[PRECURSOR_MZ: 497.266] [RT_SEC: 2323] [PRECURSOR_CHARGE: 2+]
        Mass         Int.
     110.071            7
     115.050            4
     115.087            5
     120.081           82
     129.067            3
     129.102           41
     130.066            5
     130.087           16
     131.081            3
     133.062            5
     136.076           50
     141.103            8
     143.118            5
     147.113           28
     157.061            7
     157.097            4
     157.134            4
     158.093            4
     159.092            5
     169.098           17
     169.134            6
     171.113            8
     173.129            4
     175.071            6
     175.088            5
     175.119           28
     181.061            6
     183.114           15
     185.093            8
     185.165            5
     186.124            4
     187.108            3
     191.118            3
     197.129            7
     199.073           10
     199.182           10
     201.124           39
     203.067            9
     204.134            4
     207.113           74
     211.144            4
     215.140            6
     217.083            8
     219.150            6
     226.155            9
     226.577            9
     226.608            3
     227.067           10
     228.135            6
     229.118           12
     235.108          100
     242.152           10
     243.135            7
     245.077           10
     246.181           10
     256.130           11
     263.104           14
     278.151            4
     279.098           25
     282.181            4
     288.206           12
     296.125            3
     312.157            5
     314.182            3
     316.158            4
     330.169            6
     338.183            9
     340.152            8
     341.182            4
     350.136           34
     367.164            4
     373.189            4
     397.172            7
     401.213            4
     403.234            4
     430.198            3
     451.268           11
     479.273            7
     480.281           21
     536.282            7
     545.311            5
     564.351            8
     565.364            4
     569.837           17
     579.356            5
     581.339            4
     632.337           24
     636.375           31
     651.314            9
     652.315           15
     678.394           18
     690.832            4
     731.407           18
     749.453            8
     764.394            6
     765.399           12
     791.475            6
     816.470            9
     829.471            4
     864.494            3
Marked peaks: y1 +K (147.113); y2 +V (246.181); y4 +SF (480.281); y5 +V (579.356); y6 +G (636.375); y7 +L (749.453); y8 +D (864.494); b2 +ED (245.077); y1-H2O (129.102); y1-NH3 (130.087); b2-H2O (227.067); b3-H2O (340.152); b4-H2O (397.172); a2 (217.083); a3 (330.169); immonium F (120.081)
Best match: EDLGVSFVK 99%
Modifications: none
Formula: C45H72N10O15
Bond coverage: 7 of 8
Neutral mass: 992.517 Da

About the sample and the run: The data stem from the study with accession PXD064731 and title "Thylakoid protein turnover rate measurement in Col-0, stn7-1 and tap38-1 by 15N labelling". Species of origin: Arabidopsis thaliana. The sample: strain: Col-0; genotype: wild type; treatment: 15N metabolic labelling. Digestion was done with trypsin. How were the spectra acquired? On Orbitrap Exploris 240, using HCD.